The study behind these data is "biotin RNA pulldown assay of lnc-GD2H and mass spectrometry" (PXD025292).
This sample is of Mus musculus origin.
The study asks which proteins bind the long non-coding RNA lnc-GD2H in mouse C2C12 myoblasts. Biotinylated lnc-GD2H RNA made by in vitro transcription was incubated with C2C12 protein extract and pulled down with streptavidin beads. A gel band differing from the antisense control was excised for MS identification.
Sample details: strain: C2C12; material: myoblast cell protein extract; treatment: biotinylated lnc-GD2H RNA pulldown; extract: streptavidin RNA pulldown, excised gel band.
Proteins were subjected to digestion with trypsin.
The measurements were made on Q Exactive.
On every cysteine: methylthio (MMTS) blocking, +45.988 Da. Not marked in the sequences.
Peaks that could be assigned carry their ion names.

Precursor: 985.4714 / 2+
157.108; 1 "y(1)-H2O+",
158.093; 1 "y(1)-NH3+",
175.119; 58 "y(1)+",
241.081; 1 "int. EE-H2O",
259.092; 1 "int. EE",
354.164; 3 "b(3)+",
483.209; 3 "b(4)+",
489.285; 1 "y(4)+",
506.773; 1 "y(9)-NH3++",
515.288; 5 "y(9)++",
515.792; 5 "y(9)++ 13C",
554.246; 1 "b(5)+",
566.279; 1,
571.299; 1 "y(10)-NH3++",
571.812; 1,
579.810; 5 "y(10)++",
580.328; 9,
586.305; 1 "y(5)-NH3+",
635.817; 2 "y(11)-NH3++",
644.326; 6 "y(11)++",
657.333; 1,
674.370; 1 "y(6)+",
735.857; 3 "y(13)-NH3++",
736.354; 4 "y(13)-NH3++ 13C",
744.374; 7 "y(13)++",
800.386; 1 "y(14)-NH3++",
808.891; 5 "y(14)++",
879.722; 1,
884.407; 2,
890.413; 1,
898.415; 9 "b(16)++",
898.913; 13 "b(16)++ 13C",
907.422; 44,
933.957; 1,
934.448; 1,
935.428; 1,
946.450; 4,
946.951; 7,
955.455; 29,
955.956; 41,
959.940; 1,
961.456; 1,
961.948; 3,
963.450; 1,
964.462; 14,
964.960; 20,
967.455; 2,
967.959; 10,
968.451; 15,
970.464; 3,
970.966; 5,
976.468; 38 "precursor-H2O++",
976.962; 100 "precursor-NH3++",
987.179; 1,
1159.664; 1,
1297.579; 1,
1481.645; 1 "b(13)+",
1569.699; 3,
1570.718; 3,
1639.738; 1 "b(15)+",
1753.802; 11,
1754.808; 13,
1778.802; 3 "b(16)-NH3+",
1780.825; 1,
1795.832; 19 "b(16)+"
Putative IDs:
1. [-17.0265]-QLEEAEEEAQRANASRR [very strong, 99%]
Molecular formula: C78H128N28O32
Mass error: +1.7 ppm
Neutral mass: 1968.928 Da
Order taken from the database: Q1-E3, A9-R11, A12-N13, A14-S15